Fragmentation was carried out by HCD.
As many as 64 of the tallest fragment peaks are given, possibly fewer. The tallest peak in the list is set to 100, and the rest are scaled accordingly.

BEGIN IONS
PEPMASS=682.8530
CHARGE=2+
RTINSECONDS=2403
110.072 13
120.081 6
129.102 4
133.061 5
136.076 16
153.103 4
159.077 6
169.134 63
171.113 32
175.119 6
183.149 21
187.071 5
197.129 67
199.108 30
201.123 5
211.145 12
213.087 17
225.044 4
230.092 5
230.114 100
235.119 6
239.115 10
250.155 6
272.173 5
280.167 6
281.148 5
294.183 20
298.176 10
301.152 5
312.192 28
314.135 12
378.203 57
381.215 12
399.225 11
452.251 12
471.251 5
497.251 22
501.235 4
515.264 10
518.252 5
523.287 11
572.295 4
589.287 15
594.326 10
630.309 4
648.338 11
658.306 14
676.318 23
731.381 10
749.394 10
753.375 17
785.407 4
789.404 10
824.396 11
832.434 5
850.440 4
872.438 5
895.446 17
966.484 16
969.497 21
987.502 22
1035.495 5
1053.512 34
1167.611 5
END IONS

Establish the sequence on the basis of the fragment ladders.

With a charge of 2+, the precursor at m/z 682.8530 amounts to 1363.691 Da as a neutral molecule.

From the C-terminus, the y series, with water plus one proton (19.018) as its origin:
y2 281.148: +262.130 = a gap, perhaps V + Y
y3 378.203: +97.055 = P
y4 515.264: +137.061 = H
y6 753.375: +238.111 = a gap, perhaps H + T
y7 824.396: +71.021 = A
y8 895.446: +71.050 = A
y9 966.484: +71.038 = A
y10 1053.512: +87.028 = S
Beyond the last y ion, up to the whole peptide (MH+): 311.19 = a gap (residues unknown)

b ions, from the N-terminus, starting at a proton (1.007):
b2 199.108: +198.101 = a gap, perhaps P + T
b3 312.192: +113.084 = L/I
b4 399.225: +87.033 = S
b(n) 749.394: +350.169 = a gap (residues unknown)
b(n) 850.440: +101.046 = T
b(n) 987.502: +137.062 = H
The last b ion falls 359.19 short of MH+ minus water, which corresponds to a gap (residues unknown)

Given the precursor mass, the b ion at 749.394 and the y ion at 753.375 break bonds that are 137.06 apart: H

From these steps alone: <gap 198.101>LSAAAHTHP<gap 262.130>. Mass does not tell L from I, so L stands for either.

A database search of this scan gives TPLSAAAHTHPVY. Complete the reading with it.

TP weighs 198.100, for the gap of 198.101.
VY weighs 262.132, for the gap of 262.130.
The whole peptide comes to 1363.688 Da, against 1363.691 measured.

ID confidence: confident, 99%
Peak identities: 281.15 y2+, 378.20 y3+, 515.26 y4+, 753.38 y6+, 824.40 y7+, 895.45 y8+, 966.48 y9+, 1053.51 y10+, 199.11 b2+, 312.19 b3+, 399.23 b4+, 749.39 b8+, 850.44 b9+, 987.50 b10+, 497.25 y4-H2O+, 1035.50 y10-H2O+, 518.25 y10-H2O++, 294.18 b3-H2O+, 381.22 b4-H2O+, 452.25 b5-H2O+, 523.29 b6-H2O+, 594.33 b7-H2O+, 731.38 b8-H2O+, 832.43 b9-H2O+, 969.50 b10-H2O+, 171.11 a2+, 159.08 SA internal, 169.13 PV-CO internal, 183.15 PL-CO internal, 197.13 PV internal, 201.12 LS internal, 211.15 PL internal, 230.11 SAA internal, 235.12 HP internal, 239.12 HT internal, 280.17 PLS-H2O internal, 298.18 PLS internal, 301.15 SAAA internal, 110.07 Imm-H, 136.08 Imm-Y